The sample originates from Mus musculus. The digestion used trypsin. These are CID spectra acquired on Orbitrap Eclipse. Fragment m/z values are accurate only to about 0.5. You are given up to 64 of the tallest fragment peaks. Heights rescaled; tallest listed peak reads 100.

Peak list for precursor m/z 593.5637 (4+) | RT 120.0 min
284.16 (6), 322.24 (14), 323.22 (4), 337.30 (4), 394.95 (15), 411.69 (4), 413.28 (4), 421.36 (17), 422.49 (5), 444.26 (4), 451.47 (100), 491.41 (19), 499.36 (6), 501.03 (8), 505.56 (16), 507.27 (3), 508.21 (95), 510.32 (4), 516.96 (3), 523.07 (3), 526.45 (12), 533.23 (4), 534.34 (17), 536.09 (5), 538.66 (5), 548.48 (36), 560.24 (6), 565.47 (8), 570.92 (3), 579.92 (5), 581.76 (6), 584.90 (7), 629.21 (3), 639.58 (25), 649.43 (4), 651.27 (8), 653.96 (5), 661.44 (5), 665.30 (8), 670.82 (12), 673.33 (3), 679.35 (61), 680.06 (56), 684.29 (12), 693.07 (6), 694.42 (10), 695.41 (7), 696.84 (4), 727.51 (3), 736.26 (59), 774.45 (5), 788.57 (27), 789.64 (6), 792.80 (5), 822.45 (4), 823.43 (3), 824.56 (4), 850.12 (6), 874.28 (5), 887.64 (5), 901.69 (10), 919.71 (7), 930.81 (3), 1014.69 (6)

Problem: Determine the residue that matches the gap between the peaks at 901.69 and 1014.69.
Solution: For a gap of 113.00, the match is leucine or isoleucine (L/I), with residue mass 113.08.

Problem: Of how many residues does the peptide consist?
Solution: The peptide is 17 residues long.

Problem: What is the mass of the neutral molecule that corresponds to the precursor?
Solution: 2370.226 Da, where the mass equals 4 times (m/z − 1.00728).

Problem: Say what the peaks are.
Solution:
mz,ion
322.24,y2 +FR
421.36,y3 +V
534.34,y4 +L
694.42,y5 +C[+57.0215]
822.45,y6 +Q
679.35,y10²⁺
736.26,y11²⁺ +L
850.12,y13²⁺ +DI
505.56,b2 +[+304.2071]-SL
788.57,b5 +PAD
394.95,b5²⁺
901.69,b6 +I
451.47,b6²⁺
1014.69,b7 +L
653.96,b9²⁺ +YE
422.49,y3 isotope
789.64,b5 isotope

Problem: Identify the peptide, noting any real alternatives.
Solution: {"[+304.2071]-SLPADILYEDQQC[+57.0215]LVFR": "99%"}

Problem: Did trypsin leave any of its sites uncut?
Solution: None.